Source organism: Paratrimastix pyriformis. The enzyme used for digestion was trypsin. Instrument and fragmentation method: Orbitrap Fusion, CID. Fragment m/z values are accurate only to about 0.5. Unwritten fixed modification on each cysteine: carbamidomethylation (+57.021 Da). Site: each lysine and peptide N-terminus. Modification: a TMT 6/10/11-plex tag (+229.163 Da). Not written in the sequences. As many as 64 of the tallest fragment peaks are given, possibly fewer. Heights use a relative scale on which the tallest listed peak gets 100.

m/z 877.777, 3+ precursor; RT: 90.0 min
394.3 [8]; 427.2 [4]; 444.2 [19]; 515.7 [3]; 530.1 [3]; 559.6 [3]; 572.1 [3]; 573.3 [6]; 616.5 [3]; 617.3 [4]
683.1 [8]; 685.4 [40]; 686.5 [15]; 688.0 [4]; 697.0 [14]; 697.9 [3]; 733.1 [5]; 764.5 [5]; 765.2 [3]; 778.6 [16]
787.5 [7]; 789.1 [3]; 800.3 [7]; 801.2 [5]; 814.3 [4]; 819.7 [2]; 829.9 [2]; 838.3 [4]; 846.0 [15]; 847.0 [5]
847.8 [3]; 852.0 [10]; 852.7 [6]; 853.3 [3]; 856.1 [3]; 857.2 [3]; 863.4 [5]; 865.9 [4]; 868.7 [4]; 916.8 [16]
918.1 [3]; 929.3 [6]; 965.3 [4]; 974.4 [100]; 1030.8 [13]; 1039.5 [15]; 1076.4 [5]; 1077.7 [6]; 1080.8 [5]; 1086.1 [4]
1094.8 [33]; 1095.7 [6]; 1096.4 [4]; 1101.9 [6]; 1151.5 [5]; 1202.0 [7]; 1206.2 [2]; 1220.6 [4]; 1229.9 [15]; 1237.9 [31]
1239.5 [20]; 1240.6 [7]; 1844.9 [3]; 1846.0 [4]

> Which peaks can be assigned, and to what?
ion	m/z
b3++	394.3
y4-NH3+	427.2
y4+	444.2
b7++	573.3
y6+	685.4
y6+ M+1	686.5
b9-H2O++	688.0
b9++	697.0
b10++	778.6
b3+	787.5
y7+	800.3
y7+ M+1	801.2
b11++	852.0
b12++	916.8
y8+	929.3
b13++	974.4
b14++	1030.8
y9+	1076.4
b15++	1094.8
y10+	1239.5
y10+ M+1	1240.6
y16+	1844.9
y16+ M+1	1846.0

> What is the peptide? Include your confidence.
TVKPSSSSCYFEDLQPGDR
ID confidence: confident

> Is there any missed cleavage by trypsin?
No, none.

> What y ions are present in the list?
y4, y6, y7, y8, y9, y10 and y16.